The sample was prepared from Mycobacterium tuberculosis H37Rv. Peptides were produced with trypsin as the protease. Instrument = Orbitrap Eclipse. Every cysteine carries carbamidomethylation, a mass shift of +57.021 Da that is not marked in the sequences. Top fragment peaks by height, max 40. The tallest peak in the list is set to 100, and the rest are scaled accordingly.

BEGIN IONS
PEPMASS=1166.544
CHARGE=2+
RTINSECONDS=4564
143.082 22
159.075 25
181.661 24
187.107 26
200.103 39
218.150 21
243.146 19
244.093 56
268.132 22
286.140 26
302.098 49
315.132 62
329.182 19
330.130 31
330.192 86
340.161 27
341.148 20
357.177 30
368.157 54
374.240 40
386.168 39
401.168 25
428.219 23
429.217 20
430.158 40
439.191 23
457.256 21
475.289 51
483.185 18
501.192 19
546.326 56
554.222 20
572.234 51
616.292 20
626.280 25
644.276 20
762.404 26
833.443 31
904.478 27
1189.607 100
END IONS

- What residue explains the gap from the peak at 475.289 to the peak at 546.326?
  Delta = 71.037; match: alanine (A) (residue mass 71.037).

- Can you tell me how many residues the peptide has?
  It contains 25 residues.

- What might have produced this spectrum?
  {"AAGADADVDVEEPSTAASEATGVAK": "99%"}

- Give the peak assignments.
  143.082: b2 | 159.075: int(AS) | 200.103: b3 | 218.150: y2 | 244.093: int(GAD) | 286.140: int(ADV) | 302.098: int(DAD) | 315.132: int(AGAD) | 329.182: int(ATGV) | 330.130: int(DVD) | 357.177: int(PSTA) | 368.157: b5-H2O | 374.240: y4 | 386.168: b5 | 401.168: int(DADV) | 439.191: b6-H2O | 475.289: y5 | 546.326: y6 | 554.222: b7-H2O | 572.234: b7 | 762.404: y8 | 833.443: y9 | 904.478: y10 | 1189.607: y13

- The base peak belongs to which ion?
  m/z 1189.607 is identified as y13, representing the last 13 residues (PSTAASEATGVAK), charge 1+.

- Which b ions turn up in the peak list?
  b2, b3, b5 and b7.